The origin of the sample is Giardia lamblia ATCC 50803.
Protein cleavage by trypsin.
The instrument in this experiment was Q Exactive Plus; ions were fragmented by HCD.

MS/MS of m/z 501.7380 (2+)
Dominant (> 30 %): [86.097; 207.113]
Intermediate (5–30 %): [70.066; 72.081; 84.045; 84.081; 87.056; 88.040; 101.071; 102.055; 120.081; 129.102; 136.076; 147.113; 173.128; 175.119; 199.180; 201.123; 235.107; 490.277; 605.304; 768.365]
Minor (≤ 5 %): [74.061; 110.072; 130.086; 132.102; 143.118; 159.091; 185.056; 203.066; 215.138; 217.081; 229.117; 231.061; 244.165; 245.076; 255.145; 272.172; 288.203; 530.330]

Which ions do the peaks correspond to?
175.119 -> y1; 272.172 -> y2; 490.277 -> y4; 605.304 -> y5; 768.365 -> y6; 235.107 -> b2; 255.145 -> y2-17; 207.113 -> a2; 70.066 -> immonium P; 88.040 -> immonium D; 120.081 -> immonium F; 136.076 -> immonium Y

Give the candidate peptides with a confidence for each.
SFYDAFPR (0.99)